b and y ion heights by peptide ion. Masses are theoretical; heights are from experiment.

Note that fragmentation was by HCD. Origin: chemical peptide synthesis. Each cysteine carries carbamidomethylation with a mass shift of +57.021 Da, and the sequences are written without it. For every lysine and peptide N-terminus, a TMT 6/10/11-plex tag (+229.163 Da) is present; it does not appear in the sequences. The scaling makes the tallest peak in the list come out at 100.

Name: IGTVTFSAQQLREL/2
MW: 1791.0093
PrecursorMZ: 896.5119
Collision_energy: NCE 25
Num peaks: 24
343.254 100 b1
400.276 24 b2
417.246 14 y3
501.323 36 b3
530.330 11 y4
600.392 43 b4
658.388 7 y5
701.440 22 b5
766.443 53 b12 2+
786.447 9 y6
830.965 59 b13 2+
848.508 24 b6
857.484 11 y7
935.540 15 b7
944.516 24 y8
1006.577 15 b8
1091.584 12 y9
1134.636 12 b9
1192.632 32 y10
1262.694 10 b10
1291.700 11 y11
1375.778 6 b11
1392.748 8 y12
1449.770 36 y13

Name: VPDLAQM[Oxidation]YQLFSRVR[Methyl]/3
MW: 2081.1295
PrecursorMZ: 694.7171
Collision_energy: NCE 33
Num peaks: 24
189.135 40 y1
222.656 3 y3 2+
266.172 1 y4 2+
288.203 5 y2
329.239 100 b1
339.706 2 y5 2+
396.248 3 y6 2+
444.304 1 y3
460.277 3 y7 2+
531.336 3 y4
541.318 41 b3
541.809 8 y8 2+
615.327 2 y9 2+
654.402 21 b4
725.440 22 b5
771.417 25 y12 2+
791.489 3 y6
853.498 11 b6
877.456 46 y14 2+
897.974 4 b13 2+
919.547 2 y7
947.508 6 b14 2+
1000.534 3 b7
1082.611 1 y8

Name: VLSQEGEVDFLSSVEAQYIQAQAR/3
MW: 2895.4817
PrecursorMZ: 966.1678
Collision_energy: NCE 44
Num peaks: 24
175.119 64 y1
246.156 19 y2
329.239 100 b1
374.215 14 y3
442.323 77 b2
445.252 32 y4
489.262 5 y8 2+
529.355 46 b3
573.310 28 y5
657.413 76 b4
686.394 36 y6
786.456 69 b5
843.477 55 b6
849.458 27 y7
972.520 99 b7
977.516 17 y8
1048.553 28 y9
1071.588 18 b8
1177.596 29 y10
1186.615 87 b9
1276.664 6 y11
1333.684 12 b10
1363.696 11 y12
1450.729 10 y13

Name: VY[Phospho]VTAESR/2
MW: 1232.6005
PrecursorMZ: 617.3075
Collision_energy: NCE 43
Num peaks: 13
175.119 57 y1
262.151 100 y2
329.239 31 b1
391.194 8 y3
462.231 7 y4
563.278 5 y5
572.268 20 b2
662.347 3 y6
671.337 8 b3
772.384 7 b4
843.422 3 b5
905.376 2 y7
972.464 2 b6

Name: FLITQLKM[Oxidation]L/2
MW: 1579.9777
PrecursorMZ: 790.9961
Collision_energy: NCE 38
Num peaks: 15
279.137 1 y2
377.239 95 b1
490.323 100 b2
603.407 64 b3
636.395 11 y3
651.931 86 b7 2+
704.454 28 b4
725.449 11 b8 2+
749.479 8 y4
832.513 36 b5
877.538 5 y5
945.597 28 b6
978.586 14 y6
1091.670 7 y7
1204.754 7 y8

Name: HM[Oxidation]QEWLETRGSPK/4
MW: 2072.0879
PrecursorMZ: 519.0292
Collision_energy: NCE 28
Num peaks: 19
237.168 7 y2 2+
257.636 10 b2 2+
321.665 31 b3 2+
367.229 34 b1
386.186 66 b4 2+
434.917 3 y9 3+
437.769 41 y6 2+
473.328 10 y2
479.226 21 b5 2+
502.290 66 y7 2+
514.265 14 b2
535.768 7 b6 2+
558.832 97 y8 2+
569.629 10 y12 3+
600.289 3 b7 2+
651.872 100 y9 2+
716.393 31 y10 2+
771.366 10 b4
780.423 7 y11 2+

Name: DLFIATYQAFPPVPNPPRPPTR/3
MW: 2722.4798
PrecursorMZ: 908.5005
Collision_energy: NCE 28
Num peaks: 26
175.119 13 y1
345.197 15 b1
410.743 41 y7 2+
458.281 10 b2
470.272 25 y4
516.291 32 y9 2+
605.350 14 b3
662.878 100 y12 2+
718.434 24 b4
736.412 21 y13 2+
771.931 11 y14 2+
789.471 19 b5
890.518 30 b6
968.015 9 y17 2+
1003.534 17 y18 2+
1031.574 17 y9
1053.582 12 b7
1060.076 15 y19 2+
1127.615 17 b18 2+
1133.610 14 y20 2+
1190.152 22 y21 2+
1227.696 11 y11
1252.677 30 b9
1275.191 11 b21 2+
1324.748 36 y12
1399.746 38 b10

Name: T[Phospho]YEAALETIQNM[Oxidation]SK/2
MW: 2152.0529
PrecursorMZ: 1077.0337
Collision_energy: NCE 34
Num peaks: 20
376.276 100 y1
411.184 79 b1
463.308 65 y2
574.248 10 b2
610.343 17 y3
703.290 57 b3
724.386 31 y4
774.327 43 b4
845.364 43 b5
852.445 31 y5
958.448 33 b6
965.529 17 y6
1066.576 34 y7
1087.491 23 b7
1195.619 29 y8
1308.703 17 y9
1379.740 16 y10
1429.681 7 b10
1450.777 17 y11
1742.883 10 y13

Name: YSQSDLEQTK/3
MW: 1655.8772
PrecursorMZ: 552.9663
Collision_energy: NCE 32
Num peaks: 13
376.276 78 y1
477.323 100 y2
480.266 31 b2
605.382 93 y3
608.324 22 b3
695.356 8 b4
734.425 54 y4
810.383 66 b5
847.509 10 y5
923.467 15 b6
962.536 5 y6
1049.568 5 y7
1052.510 13 b7

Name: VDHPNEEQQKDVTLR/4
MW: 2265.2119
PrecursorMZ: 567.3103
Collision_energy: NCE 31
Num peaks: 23
175.119 4 y1
291.166 5 b3 2+
389.251 2 y3
396.714 8 b5 2+
444.266 16 b2
461.235 4 b6 2+
480.806 4 y6 2+
488.319 7 y4
525.756 5 b7 2+
544.835 7 y7 2+
555.298 1 b10 3+
562.639 100 y12 3+
581.324 55 b3
593.641 6 b11 3+
603.346 2 y5
608.325 2 y13 3+
608.864 11 y8 2+
626.663 2 b12 3+
673.385 14 y9 2+
698.041 2 b14 3+
737.907 24 y10 2+
794.928 24 y11 2+
843.455 13 y12 2+